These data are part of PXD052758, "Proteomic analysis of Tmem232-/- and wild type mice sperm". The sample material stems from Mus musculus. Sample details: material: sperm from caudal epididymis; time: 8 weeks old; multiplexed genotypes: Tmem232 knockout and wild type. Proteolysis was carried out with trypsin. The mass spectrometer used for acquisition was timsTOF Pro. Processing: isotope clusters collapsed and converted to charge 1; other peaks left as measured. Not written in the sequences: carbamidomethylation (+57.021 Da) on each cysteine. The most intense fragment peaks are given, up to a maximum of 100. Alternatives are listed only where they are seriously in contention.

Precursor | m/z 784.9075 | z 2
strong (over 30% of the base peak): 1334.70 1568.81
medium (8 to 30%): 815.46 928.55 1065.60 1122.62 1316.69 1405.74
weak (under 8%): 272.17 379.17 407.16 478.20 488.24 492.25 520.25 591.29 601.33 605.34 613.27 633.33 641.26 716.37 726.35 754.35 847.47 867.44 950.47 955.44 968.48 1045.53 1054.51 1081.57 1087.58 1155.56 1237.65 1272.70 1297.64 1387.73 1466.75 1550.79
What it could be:
- YAPDGHLITLSEPR (prob. 0.99)
Modified residues: none
Molecular formula: C70H109N19O22
Share of listed intensity explained: 92%
Stretches of unproven order: S11-E12, P13-R14
Marked peaks:
y2	272.17
y4	488.24
y5	601.33
y7	815.46
y8	928.55
y9	1065.60
y10	1122.62
y11	1237.65
y12	1334.70
y13	1405.74
b6	641.26
b7	754.35
b8	867.44
b9	968.48
b10	1081.57
b12	1297.64
y12-H2O	1316.69
y13-H2O	1387.73
b9-H2O	950.47
a6	613.27
a7	726.35
prec	1568.81
internal PDGH	407.16
internal PDGHL	520.25
internal PDGHLI	633.33